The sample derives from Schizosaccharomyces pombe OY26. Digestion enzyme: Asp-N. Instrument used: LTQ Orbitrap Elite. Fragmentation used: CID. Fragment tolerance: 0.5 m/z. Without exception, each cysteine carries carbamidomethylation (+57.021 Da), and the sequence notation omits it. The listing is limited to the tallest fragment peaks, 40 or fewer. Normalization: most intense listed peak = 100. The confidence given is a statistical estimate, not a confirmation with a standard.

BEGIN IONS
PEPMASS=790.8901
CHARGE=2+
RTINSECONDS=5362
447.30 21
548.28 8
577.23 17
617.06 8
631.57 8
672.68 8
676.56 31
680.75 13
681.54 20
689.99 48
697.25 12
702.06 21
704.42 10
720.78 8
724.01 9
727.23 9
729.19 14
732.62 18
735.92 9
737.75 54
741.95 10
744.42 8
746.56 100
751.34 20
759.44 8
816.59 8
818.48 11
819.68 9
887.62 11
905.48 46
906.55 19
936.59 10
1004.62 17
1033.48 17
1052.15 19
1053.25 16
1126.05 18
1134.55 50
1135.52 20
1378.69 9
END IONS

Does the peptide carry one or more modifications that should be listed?
No modification to report.

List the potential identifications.
DDFQAVSNRTPFIA
Confidence: 99%

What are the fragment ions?
y4+	447.30
y5+	548.28
y6+	704.42
y7+	818.48
y8+	905.48
y9+	1004.62
b5+	577.23
b9+	1033.48
b10+	1134.55
b12+	1378.69
b12++	689.99
b13++	746.56
y8+ M+1	906.55
b10+ M+1	1135.52

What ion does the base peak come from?
The ion b13++ gives the peak at m/z 746.56; it corresponds to the first 13 residues (DDFQAVSNRTPFI), charge 2+.

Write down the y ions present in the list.
y4, y5, y6, y7, y8 and y9.

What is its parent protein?
Dihydroxy-acid dehydratase, mitochondrial (SPAC17G8.06c, Q10318), residues 329 to 342.

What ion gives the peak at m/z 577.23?
mz=577.23; ion=b5+; description=the first 5 residues (DDFQA), charge 1+